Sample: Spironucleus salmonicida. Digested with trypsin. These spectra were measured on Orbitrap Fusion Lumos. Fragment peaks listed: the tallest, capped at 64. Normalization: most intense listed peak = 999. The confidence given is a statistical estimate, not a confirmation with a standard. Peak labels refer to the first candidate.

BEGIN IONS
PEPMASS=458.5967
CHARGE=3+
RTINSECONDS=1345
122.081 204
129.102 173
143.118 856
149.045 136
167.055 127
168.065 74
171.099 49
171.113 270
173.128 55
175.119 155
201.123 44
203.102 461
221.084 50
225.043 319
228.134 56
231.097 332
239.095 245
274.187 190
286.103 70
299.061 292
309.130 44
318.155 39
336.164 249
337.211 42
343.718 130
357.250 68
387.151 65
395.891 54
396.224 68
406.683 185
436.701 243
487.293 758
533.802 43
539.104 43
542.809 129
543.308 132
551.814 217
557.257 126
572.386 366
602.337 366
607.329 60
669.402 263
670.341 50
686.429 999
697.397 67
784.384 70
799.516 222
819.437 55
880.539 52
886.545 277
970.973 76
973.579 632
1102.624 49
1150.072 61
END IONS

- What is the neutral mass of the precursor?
  The value is 1372.768 Da, the product of (m/z − 1.00728) and 3.

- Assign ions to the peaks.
  y1 175.119; y2 274.187; y5 572.386; y6 686.429; y6^2 343.718; y7 799.516; y8 886.545; y9 973.579; y9^2 487.293; y10 1102.624; y10^2 551.814; y11^2 602.337; b2 171.113; y6-NH3 669.402; y10-H2O^2 542.809; b6-H2O 557.257; b7-H2O 670.341; b8-H2O 784.384; a2 143.118; int. SI-CO 173.128; int. SI 201.123; int. TE-CO 203.102; int. IN 228.134; int. TE 231.097; y10-H2O^2 M+1 543.308

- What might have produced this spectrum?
  GLTESSINLGKVR
Conf.: 0.99

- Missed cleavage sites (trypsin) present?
  The peptide has 1, after K11.

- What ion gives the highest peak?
  At m/z 686.429 the ion is y6, which denotes the last 6 residues (NLGKVR), charge 1+.

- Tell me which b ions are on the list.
  b2.